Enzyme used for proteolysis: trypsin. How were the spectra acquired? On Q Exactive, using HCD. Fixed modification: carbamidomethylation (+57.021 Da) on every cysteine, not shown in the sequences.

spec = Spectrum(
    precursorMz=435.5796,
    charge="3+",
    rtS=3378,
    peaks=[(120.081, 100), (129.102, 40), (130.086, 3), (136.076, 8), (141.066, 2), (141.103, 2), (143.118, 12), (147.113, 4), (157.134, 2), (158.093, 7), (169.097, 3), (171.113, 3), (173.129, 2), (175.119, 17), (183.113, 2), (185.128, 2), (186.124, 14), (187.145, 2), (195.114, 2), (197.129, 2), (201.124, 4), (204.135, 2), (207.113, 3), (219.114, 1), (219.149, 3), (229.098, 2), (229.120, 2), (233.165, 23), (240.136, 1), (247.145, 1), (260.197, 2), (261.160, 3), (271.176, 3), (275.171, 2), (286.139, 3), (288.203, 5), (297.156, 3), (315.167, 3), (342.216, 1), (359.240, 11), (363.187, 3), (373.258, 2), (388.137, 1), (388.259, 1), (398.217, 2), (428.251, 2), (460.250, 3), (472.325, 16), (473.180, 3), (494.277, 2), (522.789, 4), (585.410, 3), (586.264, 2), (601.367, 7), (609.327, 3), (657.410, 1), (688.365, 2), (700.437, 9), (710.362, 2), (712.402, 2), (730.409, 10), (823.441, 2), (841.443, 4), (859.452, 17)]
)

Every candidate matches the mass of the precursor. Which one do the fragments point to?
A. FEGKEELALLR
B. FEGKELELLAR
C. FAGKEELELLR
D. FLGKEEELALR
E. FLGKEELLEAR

D, peptide FLGKEEELALR. For the b and y ions, the match counts are 4 for A, 4 for B, 3 for C, 10 for D and 7 for E.

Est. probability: 0.99
Annotated peaks:
- y1 +R, 175.119
- y2 +L, 288.203
- y3 +A, 359.240
- y4 +L, 472.325
- y5 +E, 601.367
- y6 +E, 730.409
- y7 +E, 859.452
- y8++ +K, 494.277
- y9++ +G, 522.789
- b2 +FL, 261.160
- y1-NH3, 158.093
- y2-NH3, 271.176
- y3-NH3, 342.216
- y6-H2O, 712.402
- y7-H2O, 841.443
- a2, 233.165
- internal LG-CO, 143.118
- internal LA-CO, 157.134
- internal LG, 171.113
- internal LA, 185.128
- internal GK, 186.124
- internal GKE-H2O, 297.156
- internal GKE, 315.167
- internal EEE, 388.137
- internal LGKE, 428.251
- Imm-F, 120.081